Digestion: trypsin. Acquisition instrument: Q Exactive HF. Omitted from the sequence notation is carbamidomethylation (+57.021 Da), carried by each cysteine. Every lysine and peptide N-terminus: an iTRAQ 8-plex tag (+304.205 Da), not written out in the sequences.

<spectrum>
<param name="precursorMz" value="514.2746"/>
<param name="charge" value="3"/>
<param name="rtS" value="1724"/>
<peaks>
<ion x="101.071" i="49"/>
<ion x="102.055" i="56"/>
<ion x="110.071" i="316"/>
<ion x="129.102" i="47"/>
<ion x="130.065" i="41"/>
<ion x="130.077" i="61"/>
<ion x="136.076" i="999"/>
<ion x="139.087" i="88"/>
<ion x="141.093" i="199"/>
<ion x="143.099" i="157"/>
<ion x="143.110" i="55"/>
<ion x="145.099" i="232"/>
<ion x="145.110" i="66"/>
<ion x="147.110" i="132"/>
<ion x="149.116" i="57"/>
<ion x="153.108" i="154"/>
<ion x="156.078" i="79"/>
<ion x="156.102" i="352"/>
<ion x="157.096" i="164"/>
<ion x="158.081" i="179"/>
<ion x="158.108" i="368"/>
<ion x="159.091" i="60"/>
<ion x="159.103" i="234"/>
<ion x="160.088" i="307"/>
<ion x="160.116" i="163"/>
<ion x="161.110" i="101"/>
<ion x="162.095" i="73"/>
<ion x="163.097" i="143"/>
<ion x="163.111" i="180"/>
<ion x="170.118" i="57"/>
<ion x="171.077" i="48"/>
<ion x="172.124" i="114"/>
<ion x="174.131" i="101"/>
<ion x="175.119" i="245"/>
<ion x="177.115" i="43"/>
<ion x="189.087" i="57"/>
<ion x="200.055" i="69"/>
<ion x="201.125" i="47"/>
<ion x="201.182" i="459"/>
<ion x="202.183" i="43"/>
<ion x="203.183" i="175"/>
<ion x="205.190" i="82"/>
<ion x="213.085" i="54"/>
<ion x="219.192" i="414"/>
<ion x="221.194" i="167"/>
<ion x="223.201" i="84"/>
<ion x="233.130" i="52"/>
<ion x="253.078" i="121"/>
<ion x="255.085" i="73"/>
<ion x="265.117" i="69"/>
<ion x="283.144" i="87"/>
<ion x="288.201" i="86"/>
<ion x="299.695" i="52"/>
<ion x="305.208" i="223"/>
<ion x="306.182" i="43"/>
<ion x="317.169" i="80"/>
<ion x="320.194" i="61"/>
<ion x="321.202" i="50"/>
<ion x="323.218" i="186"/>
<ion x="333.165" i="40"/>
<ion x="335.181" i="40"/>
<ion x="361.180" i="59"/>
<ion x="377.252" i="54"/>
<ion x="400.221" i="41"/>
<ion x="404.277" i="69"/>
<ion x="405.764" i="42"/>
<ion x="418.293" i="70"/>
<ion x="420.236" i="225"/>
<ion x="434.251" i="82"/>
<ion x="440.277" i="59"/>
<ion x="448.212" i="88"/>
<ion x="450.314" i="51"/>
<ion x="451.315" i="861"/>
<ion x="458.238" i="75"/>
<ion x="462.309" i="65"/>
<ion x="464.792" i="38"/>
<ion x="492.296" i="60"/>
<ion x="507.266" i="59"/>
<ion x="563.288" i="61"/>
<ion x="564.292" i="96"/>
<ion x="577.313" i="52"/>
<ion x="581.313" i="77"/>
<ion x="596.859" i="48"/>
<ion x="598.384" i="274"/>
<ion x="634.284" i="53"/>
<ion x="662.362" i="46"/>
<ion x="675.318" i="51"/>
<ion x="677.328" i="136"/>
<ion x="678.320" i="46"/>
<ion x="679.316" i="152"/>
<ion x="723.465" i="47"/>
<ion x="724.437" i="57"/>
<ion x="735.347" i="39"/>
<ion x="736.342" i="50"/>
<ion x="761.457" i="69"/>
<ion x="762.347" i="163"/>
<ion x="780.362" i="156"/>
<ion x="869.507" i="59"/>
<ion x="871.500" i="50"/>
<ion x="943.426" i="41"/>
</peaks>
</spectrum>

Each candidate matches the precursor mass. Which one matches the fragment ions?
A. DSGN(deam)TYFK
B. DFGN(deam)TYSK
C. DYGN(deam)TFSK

DSGN(deam)TYFK, labeled A. Number of matched b and y ions: 9 for A, 2 for B and 2 for C.

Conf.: 99%
Peak identities: 136.076 = imm Y | 299.695 = y2 2+ | 305.208 = intact tag | 420.236 = b1 | 451.315 = y1 | 507.266 = b2 | 564.292 = b3 | 598.384 = y2 | 679.316 = b4 | 762.347 = b5-H2O | 780.362 = b5 | 943.426 = b6